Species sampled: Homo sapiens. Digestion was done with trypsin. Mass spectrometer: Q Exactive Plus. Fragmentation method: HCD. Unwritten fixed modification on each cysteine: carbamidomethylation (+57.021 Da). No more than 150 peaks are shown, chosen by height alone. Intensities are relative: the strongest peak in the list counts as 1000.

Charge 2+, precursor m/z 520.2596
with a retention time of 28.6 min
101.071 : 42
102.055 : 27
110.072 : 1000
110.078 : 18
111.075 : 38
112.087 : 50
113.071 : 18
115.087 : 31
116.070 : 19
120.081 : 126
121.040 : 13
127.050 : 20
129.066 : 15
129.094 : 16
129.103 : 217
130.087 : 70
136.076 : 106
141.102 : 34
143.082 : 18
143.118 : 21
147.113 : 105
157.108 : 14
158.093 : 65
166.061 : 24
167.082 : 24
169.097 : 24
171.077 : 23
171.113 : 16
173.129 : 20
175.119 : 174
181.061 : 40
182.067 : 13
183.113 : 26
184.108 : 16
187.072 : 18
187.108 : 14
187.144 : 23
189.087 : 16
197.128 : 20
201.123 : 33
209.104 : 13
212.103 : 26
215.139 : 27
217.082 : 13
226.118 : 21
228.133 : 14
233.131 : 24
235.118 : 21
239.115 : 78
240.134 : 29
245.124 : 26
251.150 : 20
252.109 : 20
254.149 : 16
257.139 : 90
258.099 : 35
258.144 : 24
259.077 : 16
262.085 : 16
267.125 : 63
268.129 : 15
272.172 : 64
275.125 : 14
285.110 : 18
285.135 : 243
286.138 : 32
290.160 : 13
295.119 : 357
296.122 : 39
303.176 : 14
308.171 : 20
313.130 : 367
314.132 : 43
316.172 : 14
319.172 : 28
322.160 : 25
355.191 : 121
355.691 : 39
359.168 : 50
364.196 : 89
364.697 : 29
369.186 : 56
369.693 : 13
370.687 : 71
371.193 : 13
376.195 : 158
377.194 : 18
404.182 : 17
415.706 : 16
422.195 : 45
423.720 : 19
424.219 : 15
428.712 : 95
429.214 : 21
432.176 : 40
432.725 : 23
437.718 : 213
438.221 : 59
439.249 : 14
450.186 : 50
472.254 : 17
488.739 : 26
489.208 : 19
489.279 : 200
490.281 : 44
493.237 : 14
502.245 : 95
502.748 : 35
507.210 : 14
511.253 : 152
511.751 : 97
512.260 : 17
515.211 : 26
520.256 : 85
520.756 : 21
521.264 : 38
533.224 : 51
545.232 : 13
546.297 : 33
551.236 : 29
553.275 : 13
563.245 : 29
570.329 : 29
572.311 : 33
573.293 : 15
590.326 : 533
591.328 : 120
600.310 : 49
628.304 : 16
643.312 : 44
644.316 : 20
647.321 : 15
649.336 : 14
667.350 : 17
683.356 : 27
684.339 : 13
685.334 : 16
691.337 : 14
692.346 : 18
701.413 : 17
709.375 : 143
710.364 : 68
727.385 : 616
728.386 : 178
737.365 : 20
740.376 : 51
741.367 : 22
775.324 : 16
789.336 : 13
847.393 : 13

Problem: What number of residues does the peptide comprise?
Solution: Residue count: 9.

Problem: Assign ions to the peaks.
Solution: 175.119 -> y1 +R, 319.172 -> y3 +GS, 376.195 -> y4 +G, 489.279 -> y5 +I, 590.326 -> y6 +T, 727.385 -> y7 +H, 364.196 -> y7^2, 432.725 -> y8^2 +H, 313.130 -> b2 +[Formyl]-FH, 450.186 -> b3 +H, 551.236 -> b4 +T, 157.108 -> y1-H2O, 158.093 -> y1-NH3, 245.124 -> y2-NH3, 359.168 -> y4-NH3, 472.254 -> y5-NH3, 572.311 -> y6-H2O, 709.375 -> y7-H2O, 710.364 -> y7-NH3, 355.191 -> y7-H2O^2, 423.720 -> y8-H2O^2, 295.119 -> b2-H2O, 432.176 -> b3-H2O, 533.224 -> b4-H2O, 285.135 -> a2, 422.195 -> a3, 511.253 -> precursor-H2O^2, 520.256 -> precursor^2, 143.118 -> internal IG-CO, 171.113 -> internal IG, 187.144 -> internal TI-CO, 197.128 -> internal TI-H2O, 215.139 -> internal TI, 228.133 -> internal IGG, 239.115 -> internal HT, 275.125 -> internal HH, 110.072 -> Imm-H, 112.087 -> Imm-R-NH3, 120.081 -> Imm-F, 111.075 -> Imm-H iso1, 286.138 -> a2 iso1, 296.122 -> b2-H2O iso1, 314.132 -> b2 iso1, 355.691 -> y7-H2O^2 iso1, 364.697 -> y7^2 iso1, 424.219 -> y8-H2O^2 iso1, 490.281 -> y5 iso1, 511.751 -> precursor-H2O^2 iso1, 520.756 -> precursor^2 iso1, 591.328 -> y6 iso1, 728.386 -> y7 iso1

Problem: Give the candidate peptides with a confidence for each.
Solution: [Formyl]-FHHTIGGSR 0.85

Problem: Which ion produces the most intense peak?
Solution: At m/z 110.072 the ion is Imm-H, which denotes the immonium ion of histidine.

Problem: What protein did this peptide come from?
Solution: Large ribosomal subunit protein eL15 (RPL15, P61313), residues 180 to 188.

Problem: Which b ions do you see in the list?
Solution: b2, b3 and b4.

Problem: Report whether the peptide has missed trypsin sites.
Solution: Count: 0.